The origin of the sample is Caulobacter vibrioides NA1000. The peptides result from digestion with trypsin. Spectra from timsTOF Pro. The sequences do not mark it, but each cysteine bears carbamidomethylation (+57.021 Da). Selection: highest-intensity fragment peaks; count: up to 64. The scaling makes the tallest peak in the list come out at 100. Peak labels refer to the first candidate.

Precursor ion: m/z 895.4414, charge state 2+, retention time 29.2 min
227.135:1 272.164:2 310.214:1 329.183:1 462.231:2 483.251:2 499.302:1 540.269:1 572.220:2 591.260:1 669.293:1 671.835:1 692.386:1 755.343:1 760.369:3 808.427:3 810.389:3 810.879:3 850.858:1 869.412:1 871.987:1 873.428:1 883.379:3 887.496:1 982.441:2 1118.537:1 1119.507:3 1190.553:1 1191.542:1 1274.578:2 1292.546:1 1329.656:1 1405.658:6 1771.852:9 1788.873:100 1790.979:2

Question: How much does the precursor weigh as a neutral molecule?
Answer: A neutral mass of 1788.868 Da follows from (m/z − 1.00728) × 2.

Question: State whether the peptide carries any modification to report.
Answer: Yes (deamidation on N15).

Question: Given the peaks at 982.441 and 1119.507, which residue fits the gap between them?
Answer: A difference of 137.066 is observed; it matches histidine (H), residue mass 137.059.

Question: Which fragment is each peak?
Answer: 1405.658 [y12], 808.427 [b8], 883.379 [y7], 810.389 [y14(2+)], 1119.507 [y9], 462.231 [y4], 982.441 [y8], 272.164 [b3], 1274.578 [y11-NH3], 1190.553 [y10]

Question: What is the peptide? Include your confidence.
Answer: GITINTAHVEYETAN(deam)R - 0.90

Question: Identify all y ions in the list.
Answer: y4, y7, y8, y9, y10, y12 and y14.

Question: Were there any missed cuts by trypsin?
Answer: No.

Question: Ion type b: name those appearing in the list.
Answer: b3 and b8.